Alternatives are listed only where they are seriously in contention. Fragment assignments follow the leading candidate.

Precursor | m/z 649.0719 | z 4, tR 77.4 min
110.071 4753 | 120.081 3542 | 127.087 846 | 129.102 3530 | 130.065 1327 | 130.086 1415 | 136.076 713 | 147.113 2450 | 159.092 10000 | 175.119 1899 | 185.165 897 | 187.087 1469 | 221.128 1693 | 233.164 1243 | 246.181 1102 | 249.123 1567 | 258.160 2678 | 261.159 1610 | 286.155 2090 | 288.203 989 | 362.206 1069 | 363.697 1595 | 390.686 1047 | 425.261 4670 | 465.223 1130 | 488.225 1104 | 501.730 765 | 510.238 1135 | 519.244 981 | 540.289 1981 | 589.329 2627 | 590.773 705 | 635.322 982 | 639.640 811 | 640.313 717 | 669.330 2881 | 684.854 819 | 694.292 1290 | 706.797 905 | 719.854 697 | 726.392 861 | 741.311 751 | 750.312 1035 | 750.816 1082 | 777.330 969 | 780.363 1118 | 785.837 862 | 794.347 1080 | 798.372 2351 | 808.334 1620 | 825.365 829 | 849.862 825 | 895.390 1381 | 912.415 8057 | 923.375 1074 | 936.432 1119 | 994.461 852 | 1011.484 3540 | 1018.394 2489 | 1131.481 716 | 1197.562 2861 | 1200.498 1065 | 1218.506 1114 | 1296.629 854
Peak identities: y1 = 175.119; y2 = 288.203; y3 = 425.261; y4 = 540.289; y5 = 669.330; y6 = 798.372; y7 = 912.415; y8 = 1011.484; y9 = 1197.562; y10 = 1296.629; b8^2 = 519.244; y6-H2O = 780.363; y6-H2O^2 = 390.686; y7-NH3 = 895.390; y8-NH3 = 994.461; y9-NH3^2 = 590.773; b8-H2O^2 = 510.238; b10-H2O^2 = 640.313; int(FL-CO) = 233.164; int(VW-CO) = 258.160; int(FL) = 261.159; int(VW) = 286.155; immonium H = 110.071; immonium F = 120.081; immonium W = 159.092
Rank 1: [Acetyl]-IWHNDNKSFLVWVNEEDHLR
Est. probability: 99%
Chemical formula: C118H169N33O34
Explained intensity: 57%
Protein match: Creatine kinase M-type (CKM, P06732)
Organism: Homo sapiens
Observed mass: 2592.258 Da
Order not shown by the fragments: I1-S8, F9-L10

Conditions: The sample was sourced from Homo sapiens. Sample details: clinical group: histologically normal; time: adult; material: frontal cortex; extract: basic reversed-phase peptide fractionation; method: basic reversed-phase fractionation, LTQ Orbitrap Elite; fraction: 06. Precursor fragmentation: HCD.